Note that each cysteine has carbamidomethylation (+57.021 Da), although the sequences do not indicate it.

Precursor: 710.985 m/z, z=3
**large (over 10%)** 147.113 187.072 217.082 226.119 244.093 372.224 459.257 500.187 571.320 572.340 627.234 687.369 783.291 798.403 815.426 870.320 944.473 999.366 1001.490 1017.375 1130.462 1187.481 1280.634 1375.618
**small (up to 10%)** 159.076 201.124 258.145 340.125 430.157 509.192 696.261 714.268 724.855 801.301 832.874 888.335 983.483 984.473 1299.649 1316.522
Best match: SESHGESSSELGEQDLSPQK (0.99)
Elemental formula: C85H135N25O39
Monoisotopic mass: 2129.9349 Da
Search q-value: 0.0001
Protein: NAC-alpha domain-containing protein 1 (Nacad, Q5SWP3)
Species: Mus musculus
Precursor neutral mass: 2129.933 Da
Residues whose order the peaks leave open: S1-E2, S3-E6, P18-Q19
Peak assignments: y_3 = 372.224 | y_9 = 1001.490 | b_10 = 1017.375 | y_4 = 459.257 | b_11 = 1130.462 | y_7 = 815.426 | y_6 = 687.369 | b_10-18 = 999.366 | y_5 = 572.340 | b_9-18 = 870.320 | int. PQ = 226.119 | b_6 = 627.234 | y_7-17 = 798.403 | b_12 = 1187.481 | y_8 = 944.473 | y_1 = 147.113 | int. QD = 244.093 | int. GE = 187.072 | b_10-18^2 = 500.187 | b_2 = 217.082 | b_8-18 = 783.291 | b_7 = 714.268 | b_10^2 = 509.192 | b_13 = 1316.522 | y_9-17 = 984.473 | int. GE-28 = 159.076 | int. LS = 201.124 | int. GEQD = 430.157 | y_9-18 = 983.483 | b_9 = 888.335 | b_8 = 801.301 | y_2-17 = 258.145 | b_7-18 = 696.261

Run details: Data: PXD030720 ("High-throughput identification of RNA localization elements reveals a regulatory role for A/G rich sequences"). This sample is of Mus musculus origin. Desthiobiotinylated in vitro transcribed RNA probes on streptavidin beads incubated with differentiated CAD or N2a cell lysate; eluates TCA-precipitated, microwave-assisted trypsin digestion; nanoAcquity UPLC with Q Exactive, HCD; MaxQuant label-free. Recorded for this sample: material: RNA pull-down eluate from differentiated neuronal cell lysate; extract: desthiobiotinylated RNA affinity purification. The peptides come from proteins digested with trypsin. The experiment used Q Exactive HF as its mass spectrometer. Peaks come from MaxQuant's processed lists, in which most multiply charged fragments are given as 1+.